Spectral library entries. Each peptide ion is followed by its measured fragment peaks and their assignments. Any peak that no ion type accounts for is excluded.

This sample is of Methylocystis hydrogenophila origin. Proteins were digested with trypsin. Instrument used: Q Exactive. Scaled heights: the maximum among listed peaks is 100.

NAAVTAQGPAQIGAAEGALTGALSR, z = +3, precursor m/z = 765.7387
> 158.0924|12.7 a2
> 175.1190|9.5 y1
> 186.0872|41.7 b2
> 201.0870|8.9 internal-AE
> 229.1300|12.2 a3
> 257.1242|70.8 b3
> 258.1082|9.1 internal-AEG
> 262.1511|11.4 y2
> 297.1553|13.5 internal-PAQ
> 354.1772|14.1 internal-AQGP
> 356.1925|35.3 b4
> 375.2345|9.1 y3
> 446.2717|11.5 y4
> 457.2431|13.0 b5
> 503.2933|67.2 y5
> 510.2663|11.4 b6-18
> 528.2769|13.1 b6
> 604.3411|68.3 y6
> 656.3356|17.2 b7
> 713.3555|13.3 b8
> 717.4252|47.5 y7
> 788.4621|24.1 y8
> 845.4832|100.0 y9
> 974.5255|54.3 y10
> 1009.5084|19.2 b11
> 1045.5626|39.3 y11
> 1116.5991|15.3 y12
> 1122.5863|10.4 b12
> 1173.6216|70.0 y13
> 1286.7059|20.0 y14
Conf.: confident, 99%

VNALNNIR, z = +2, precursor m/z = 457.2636
> 72.0815|100.0 immonium V
> 86.0971|34.2 immonium L/I
> 87.0561|3.2 immonium N
> 157.1335|9.7 internal-AL-28
> 158.0925|6.7 y1-17
> 175.1190|15.5 y1
> 185.1281|3.0 internal-AL
> 186.0875|5.4 internal-NA
> 186.1233|5.6 a2
> 197.0920|11.5 b2-17
> 214.1186|31.1 b2
> 268.1297|3.2 b3-17
> 285.1554|12.3 b3
> 288.2031|3.4 y2
> 402.2464|5.7 y3
> 499.2606|3.3 y4-17
> 516.2892|38.6 y4
> 629.3731|21.9 y5
> 700.4102|42.6 y6
> 797.4315|4.2 y7-17
> 814.4547|18.5 y7
Conf.: confident, 99%

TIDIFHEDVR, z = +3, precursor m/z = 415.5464
> 86.0971|30.0 immonium L/I
> 110.0717|13.1 immonium H
> 120.0810|20.3 immonium F
> 158.0925|2.2 y1-17
> 175.1189|9.6 y1
> 187.1441|100.0 a2
> 201.1234|34.0 internal-ID-28
> 215.1393|6.9 b2
> 229.1184|11.7 internal-ID
> 257.1389|2.3 internal-FH-28
> 274.1873|57.4 y2
> 285.1339|6.4 internal-FH
> 328.1613|22.3 y5^2+
> 382.1360|6.8 internal-HED
> 389.2147|4.2 y3
> 401.6960|19.8 y6^2+
> 458.2382|4.0 y7^2+
> 513.2476|2.8 internal-DIFH
> 515.7515|20.5 y8^2+
> 518.2562|15.1 y4
> 529.2053|6.7 internal-FHED
> 572.2922|2.1 y9^2+
> 655.3158|23.2 y5
> 802.3846|17.4 y6
Conf.: confident, 99%

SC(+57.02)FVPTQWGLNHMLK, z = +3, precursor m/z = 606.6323
> 129.1023|10.1 y1-18
> 147.1128|14.8 y1
> 159.0917|27.8 immonium W
> 171.1127|17.9 internal-GL
> 181.0970|9.3 internal-PT-18
> 199.1076|15.5 internal-PT
> 220.0751|20.7 a2
> 248.0699|86.6 b2
> 260.1974|10.7 y2
> 309.1556|26.3 internal-PTQ-18
> 327.1662|24.1 internal-PTQ
> 395.1382|47.4 b3
> 494.2054|12.4 b4
> 528.2971|10.9 y4
> 555.2846|18.7 y9-17^2+
> 614.3184|15.2 y10^2+
> 642.3391|13.7 y5
> 654.3367|16.0 y11-17^2+
> 662.8448|100.0 y11^2+
> 712.3785|20.1 y12^2+
> 755.4238|9.6 y6
> 812.4440|56.2 y7
> 998.5236|53.0 y8
> 1109.5575|13.0 y9-17
> 1126.5769|12.2 y9
> 1227.6324|14.4 y10
> 1324.6799|21.1 y11
Conf.: confident, 99%

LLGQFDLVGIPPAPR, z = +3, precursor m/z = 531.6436
> 120.0812|7.6 immonium F
> 143.1179|7.5 internal-LG-28
> 171.1129|5.0 internal-LG
> 175.1196|3.4 y1
> 186.0876|2.8 internal-GQ
> 199.1803|7.8 a2
> 220.6343|7.2 y4^2+
> 227.1761|4.4 b2
> 255.1450|4.4 y2-17
> 266.1496|3.2 internal-PPA
> 269.1609|56.3 y5^2+
> 272.1716|4.0 y2
> 376.1854|3.0 internal-FDL
> 440.2618|40.9 y4
> 520.2890|6.1 y5-17
> 537.3148|100.0 y5
> 656.3403|3.6 b6-18
> 674.3510|7.4 b6
> 707.4191|16.1 y7
> 787.4332|7.5 b7
> 806.4891|3.3 y8
> 943.5245|5.0 b9
Conf.: fairly confident, 85%
Other candidates: LLGQFDLVGLPPAPR: doubtful, 15%

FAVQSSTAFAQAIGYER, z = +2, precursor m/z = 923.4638
> 171.1126|10.5 internal-AV
> 175.1191|26.3 y1
> 191.1179|25.1 a2
> 216.0979|11.7 internal-QS
> 219.1129|86.4 b2
> 228.1343|36.4 internal-VQ
> 299.1708|9.9 internal-AVQ
> 304.1613|10.4 y2
> 315.1661|7.8 internal-VQS
> 318.1813|25.4 b3
> 446.2390|9.6 b4
> 467.2262|9.2 y3
> 524.2465|60.6 y4
> 533.2736|6.9 b5
> 637.3313|25.8 y5
> 708.3693|35.8 y6
> 755.8706|11.3 y14-18^2+
> 756.3680|15.6 y14-17^2+
> 774.3762|6.9 b8-18
> 836.4257|40.6 y7
> 907.4647|65.0 y8
> 1054.5317|90.7 y9
> 1125.5698|61.4 y10
> 1226.6180|49.9 y11
> 1313.6516|53.5 y12
> 1382.6749|7.3 y13-18
> 1383.6776|7.4 y13-18 13C
> 1400.6841|100.0 y13
> 1511.7257|13.7 y14-17
> 1528.7437|32.6 y14
Conf.: fairly confident, 90%